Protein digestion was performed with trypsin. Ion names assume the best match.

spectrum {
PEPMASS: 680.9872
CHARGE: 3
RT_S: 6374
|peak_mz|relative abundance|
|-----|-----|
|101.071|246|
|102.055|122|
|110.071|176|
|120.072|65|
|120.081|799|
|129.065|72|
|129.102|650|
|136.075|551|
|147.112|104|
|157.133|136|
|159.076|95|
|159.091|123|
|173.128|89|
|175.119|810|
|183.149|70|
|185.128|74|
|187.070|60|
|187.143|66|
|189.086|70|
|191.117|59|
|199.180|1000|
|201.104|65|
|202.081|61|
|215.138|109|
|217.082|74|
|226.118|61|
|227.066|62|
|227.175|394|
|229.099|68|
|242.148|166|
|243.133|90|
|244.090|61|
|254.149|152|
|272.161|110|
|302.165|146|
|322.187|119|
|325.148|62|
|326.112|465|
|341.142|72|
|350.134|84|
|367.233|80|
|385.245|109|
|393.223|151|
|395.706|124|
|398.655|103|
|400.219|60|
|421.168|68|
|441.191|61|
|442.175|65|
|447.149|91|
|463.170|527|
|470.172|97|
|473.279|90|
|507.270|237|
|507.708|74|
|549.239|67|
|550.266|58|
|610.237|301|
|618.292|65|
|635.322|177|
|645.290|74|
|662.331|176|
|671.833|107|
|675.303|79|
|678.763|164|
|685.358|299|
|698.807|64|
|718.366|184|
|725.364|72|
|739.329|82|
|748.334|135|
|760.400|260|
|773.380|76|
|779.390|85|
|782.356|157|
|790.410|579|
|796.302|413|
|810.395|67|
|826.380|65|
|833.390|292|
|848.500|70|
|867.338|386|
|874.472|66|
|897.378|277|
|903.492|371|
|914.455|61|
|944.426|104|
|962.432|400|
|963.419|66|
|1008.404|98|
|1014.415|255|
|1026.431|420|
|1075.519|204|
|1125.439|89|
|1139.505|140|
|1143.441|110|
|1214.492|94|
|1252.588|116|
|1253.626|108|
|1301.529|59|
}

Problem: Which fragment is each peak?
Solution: 175.119 y1 +R, 326.112 y2 +C[Trioxidation], 463.170 y3 +H, 610.237 y4 +F, 341.142 y5++ +A, 796.302 y6 +D, 398.655 y6++, 867.338 y7 +A, 1014.415 y8 +F, 507.708 y8++, 1143.441 y9 +E, 1214.492 y10 +A, 1301.529 y11 +S, 227.175 b2 +II, 385.245 b4 +GT, 1125.439 y9-H2O, 367.233 b4-H2O, 199.180 a2, 675.303 prec-NH3+++, 254.149 IGT-H2O internal, 272.161 IGT internal, 400.219 GTLQ internal, 101.071 imm(Q), 102.055 imm(E), 110.071 imm(H), 120.081 imm(F)

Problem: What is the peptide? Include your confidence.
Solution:
#1 IIGTLQNSAEFADAFHC[Trioxidation]R, probability 0.90

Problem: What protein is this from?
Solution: Neprilysin (Mme, Q61391), residues 719 to 736.

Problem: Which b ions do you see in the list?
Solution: b2 and b4.

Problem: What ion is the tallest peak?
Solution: The m/z 199.180 peak is a2, meaning the first 2 residues (II), charge 1+, minus CO.

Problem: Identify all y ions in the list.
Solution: y1, y2, y3, y4, y5, y6, y7, y8, y9, y10 and y11.